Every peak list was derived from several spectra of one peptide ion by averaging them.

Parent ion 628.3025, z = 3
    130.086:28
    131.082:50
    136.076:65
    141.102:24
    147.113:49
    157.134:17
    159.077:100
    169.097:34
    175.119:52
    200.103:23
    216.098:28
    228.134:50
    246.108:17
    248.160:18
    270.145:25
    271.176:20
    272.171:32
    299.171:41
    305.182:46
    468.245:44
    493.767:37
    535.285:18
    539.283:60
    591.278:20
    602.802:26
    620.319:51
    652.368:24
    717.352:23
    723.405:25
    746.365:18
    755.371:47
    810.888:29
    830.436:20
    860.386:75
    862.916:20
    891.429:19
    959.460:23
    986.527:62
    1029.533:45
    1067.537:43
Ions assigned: 147.113 -> y1 +K | 248.160 -> y2 +T | 305.182 -> y3 +G | 468.245 -> y4 +Y | 539.283 -> y5 +A | 270.145 -> y5²⁺ | 652.368 -> y6 +I | 723.405 -> y7 +A | 1067.537 -> y10 +SEQ | 602.802 -> y11²⁺ +H | 755.371 -> y14²⁺ +GTF | 862.916 -> y16²⁺ +SQ | 891.429 -> y17²⁺ +G | 159.077 -> b2 +TG | 246.108 -> b3 +S | 130.086 -> y1-NH3 | 746.365 -> y14-H2O²⁺ | 810.888 -> y15-NH3²⁺ | 860.386 -> b17-NH3²⁺ | 131.082 -> a2 | 200.103 -> internal-QA | 216.098 -> internal-SQ | 136.076 -> immonium Y
Candidates, best first:
#1 TGSQGTFHSEQAIAYGTK [99%]
Calculated monoisotopic mass: 1881.8857 Da; Intensity explained: 61%; Cleavages seen: 13 of 17; Protein: Succinate--CoA ligase [ADP-forming] subunit alpha (sucD, P0AGE9); Location: 17-34; Taxon: Escherichia coli; Order taken from the database: G5-F7, S9-Q11

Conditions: Biological source: Escherichia coli. Precursors were fragmented using HCD.